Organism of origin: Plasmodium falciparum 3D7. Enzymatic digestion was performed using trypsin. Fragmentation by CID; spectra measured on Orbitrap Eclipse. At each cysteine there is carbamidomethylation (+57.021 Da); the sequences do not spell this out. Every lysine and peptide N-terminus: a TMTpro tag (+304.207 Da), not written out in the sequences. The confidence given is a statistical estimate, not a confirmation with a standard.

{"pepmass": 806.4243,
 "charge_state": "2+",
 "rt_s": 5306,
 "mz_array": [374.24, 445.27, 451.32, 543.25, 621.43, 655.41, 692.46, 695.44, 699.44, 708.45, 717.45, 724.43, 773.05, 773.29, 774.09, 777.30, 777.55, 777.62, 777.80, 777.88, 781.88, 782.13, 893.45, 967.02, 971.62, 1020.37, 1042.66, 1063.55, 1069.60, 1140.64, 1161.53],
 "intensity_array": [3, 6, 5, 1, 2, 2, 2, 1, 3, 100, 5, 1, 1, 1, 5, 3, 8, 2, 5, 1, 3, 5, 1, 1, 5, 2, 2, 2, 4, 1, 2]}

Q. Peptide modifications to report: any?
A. Yes, phosphorylation on S1 and phosphorylation on S5.

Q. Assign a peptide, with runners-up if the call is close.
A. S(ph)APIS(ph)AGIK 99%

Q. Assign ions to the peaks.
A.
mz,ion
445.27,b_2-H3PO4
451.32,y_1
971.62,y_7-H3PO4
1069.60,y_7
692.46,y_4
1042.66,y_8-H3PO4
621.43,y_3
1063.55,b_8-H3PO4
655.41,b_4-H3PO4
1161.53,b_8
893.45,b_6-H3PO4
1140.64,y_8
543.25,b_2